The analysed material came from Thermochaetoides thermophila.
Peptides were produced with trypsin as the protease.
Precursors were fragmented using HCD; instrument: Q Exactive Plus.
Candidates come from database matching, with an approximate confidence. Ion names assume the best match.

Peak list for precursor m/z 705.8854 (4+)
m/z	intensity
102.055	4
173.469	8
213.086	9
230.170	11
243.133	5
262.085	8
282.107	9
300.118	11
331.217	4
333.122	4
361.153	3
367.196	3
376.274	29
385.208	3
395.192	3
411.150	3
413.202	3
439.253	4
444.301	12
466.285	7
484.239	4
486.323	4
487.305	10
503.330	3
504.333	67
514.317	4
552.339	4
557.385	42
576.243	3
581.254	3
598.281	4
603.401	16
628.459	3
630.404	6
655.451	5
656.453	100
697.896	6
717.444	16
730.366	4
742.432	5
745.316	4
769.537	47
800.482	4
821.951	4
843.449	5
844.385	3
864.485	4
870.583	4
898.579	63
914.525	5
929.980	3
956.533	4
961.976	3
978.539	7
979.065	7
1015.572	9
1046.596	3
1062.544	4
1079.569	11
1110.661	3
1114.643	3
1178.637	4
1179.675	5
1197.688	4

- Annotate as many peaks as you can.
  imm E at 102.06; internal PD at 213.09; tag ion at 230.17; internal IE at 243.13; internal NM[Oxidation] at 262.09; internal PDS-H2O at 282.11; internal PDS at 300.12; b1 at 331.22; internal ANM[Oxidation] at 333.12; internal NM[Oxidation]V at 361.15; y1 at 376.27; internal PDSL at 413.20; internal VIEP at 439.25; b2 at 444.30; internal PDSLA at 484.24; y2-H2O at 486.32; y2-NH3 at 487.31; y2 at 504.33; b3 at 557.39; internal PDSLAN at 598.28; y3 at 603.40; a4 at 628.46; b4 at 656.45; y4 at 717.44; b5 at 769.54; y5-CH4SO at 800.48; y5 at 864.49; a6 at 870.58; b6 at 898.58; y6-CH4SO at 914.53; y15-CH4SO 2+ at 929.98; y15 2+ at 961.98; y7-CH4SO at 1015.57; y7-NH3 at 1062.54; y7 at 1079.57; b8 at 1110.66; y8-CH4SO at 1114.64; y8 at 1178.64; b9-H2O at 1179.68; b9 at 1197.69

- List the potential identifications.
  * [TMT6plex]-TILVIEPDSLANM[Oxidation]VTNM[Oxidation]NVQK[TMT6plex] 0.99

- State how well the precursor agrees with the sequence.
  Since the calculated m/z is 705.8867, the error works out to -1.9 ppm.